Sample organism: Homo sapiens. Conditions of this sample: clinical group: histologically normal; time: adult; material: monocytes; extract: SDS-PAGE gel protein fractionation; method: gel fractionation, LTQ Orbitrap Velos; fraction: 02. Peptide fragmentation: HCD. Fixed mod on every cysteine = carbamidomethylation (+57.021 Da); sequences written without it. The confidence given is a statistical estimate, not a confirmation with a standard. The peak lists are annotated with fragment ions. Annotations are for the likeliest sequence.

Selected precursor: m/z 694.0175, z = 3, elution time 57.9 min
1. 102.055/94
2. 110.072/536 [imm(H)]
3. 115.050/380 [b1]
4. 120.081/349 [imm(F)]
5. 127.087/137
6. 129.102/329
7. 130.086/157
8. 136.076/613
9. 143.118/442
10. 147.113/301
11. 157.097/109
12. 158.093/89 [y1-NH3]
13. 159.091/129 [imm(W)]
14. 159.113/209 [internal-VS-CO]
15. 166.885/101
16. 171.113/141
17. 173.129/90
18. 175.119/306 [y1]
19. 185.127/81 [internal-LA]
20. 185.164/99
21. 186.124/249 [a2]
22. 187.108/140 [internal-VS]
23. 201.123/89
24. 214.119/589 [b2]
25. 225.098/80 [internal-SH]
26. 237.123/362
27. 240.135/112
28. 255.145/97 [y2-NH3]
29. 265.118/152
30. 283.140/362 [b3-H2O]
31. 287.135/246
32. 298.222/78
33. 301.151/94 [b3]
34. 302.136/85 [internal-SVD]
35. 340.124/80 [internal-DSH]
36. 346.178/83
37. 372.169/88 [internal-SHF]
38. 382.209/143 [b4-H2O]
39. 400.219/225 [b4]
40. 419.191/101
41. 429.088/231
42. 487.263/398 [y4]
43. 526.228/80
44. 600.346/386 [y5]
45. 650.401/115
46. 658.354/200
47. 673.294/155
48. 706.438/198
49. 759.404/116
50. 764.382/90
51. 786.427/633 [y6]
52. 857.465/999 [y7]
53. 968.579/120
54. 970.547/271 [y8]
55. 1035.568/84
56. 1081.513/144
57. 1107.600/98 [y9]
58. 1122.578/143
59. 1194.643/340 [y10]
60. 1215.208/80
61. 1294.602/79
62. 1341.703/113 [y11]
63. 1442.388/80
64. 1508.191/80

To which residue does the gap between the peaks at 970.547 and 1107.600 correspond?
It works out to 137.053, which fits histidine (H) (residue mass 137.059).

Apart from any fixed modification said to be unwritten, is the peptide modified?
Yes, this peptide has carbamylation on the N-terminus.

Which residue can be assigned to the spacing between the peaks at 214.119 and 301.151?
The spacing of 87.032 matches serine (S), whose residue mass is 87.032.

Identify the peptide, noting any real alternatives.
[Carbamyl]-AVSVDSHFSHLAWINTPR
ID confidence: 99%

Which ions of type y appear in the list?
y1, y4, y5, y6, y7, y8, y9, y10 and y11.

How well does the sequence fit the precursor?
The calculated m/z is 694.0168, so the error is +1.0 ppm.

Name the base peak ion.
The identity of the m/z 857.465 peak is y7: the last 7 residues (AWINTPR), charge 1+.

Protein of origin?
Thioredoxin-dependent peroxide reductase, mitochondrial (PRDX3, P30048), residues 131 to 148.